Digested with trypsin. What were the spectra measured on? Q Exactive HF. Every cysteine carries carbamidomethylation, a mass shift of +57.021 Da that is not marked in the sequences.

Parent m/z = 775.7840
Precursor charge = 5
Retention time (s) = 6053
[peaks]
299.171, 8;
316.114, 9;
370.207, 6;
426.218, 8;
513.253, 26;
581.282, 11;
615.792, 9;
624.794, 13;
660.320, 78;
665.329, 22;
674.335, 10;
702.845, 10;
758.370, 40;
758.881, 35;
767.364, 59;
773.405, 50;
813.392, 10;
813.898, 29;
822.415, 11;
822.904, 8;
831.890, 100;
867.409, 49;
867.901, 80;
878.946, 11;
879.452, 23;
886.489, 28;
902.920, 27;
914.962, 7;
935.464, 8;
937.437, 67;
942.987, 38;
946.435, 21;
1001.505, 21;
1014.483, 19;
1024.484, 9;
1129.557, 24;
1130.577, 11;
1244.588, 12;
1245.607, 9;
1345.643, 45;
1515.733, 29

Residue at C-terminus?
It is arginine (R).

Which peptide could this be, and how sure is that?
RGFVQGMTHFSVGEEAASVGAIQGLTDQDIIFSNHR
Assignment confidence: 0.99

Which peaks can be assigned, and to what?
* 299.171 = int(IQG)
* 316.114 = int(GEE)
* 370.207 = int(GAIQ)
* 426.218 = y3
* 513.253 = y4
* 581.282 = b10 2+
* 615.792 = b11-H2O 2+
* 624.794 = b11 2+
* 660.320 = y5
* 665.329 = b12-H2O 2+
* 674.335 = b12 2+
* 702.845 = b13 2+
* 758.370 = y13 2+
* 767.364 = b14 2+
* 773.405 = y6
* 813.392 = y14-H2O 2+
* 813.898 = y14-NH3 2+
* 822.415 = y14 2+
* 831.890 = b15 2+
* 867.409 = b16 2+
* 878.946 = y15 2+
* 879.452 = y15 2+ isotope
* 886.489 = y7
* 902.920 = b17 2+
* 937.437 = b18-H2O 2+
* 942.987 = y17 2+
* 946.435 = b18 2+
* 1001.505 = y8
* 1014.483 = b9
* 1024.484 = b20 2+
* 1129.557 = y9
* 1244.588 = y10
* 1345.643 = y11
* 1515.733 = y13

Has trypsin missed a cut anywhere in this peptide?
1 skipped, after R1.

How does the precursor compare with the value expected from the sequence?
Taking 775.7844 as the calculated m/z, the error equals -0.5 ppm.

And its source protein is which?
Thiamine pyrophosphate-dependent dehydrogenase E1 component subunit alpha (IGS65_008290, A0AAX1K1M4), residues 41 to 76.

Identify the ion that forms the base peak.
m/z 831.890 corresponds to b15 2+, i.e. the first 15 residues (RGFVQGMTHFSVGEE), charge 2+.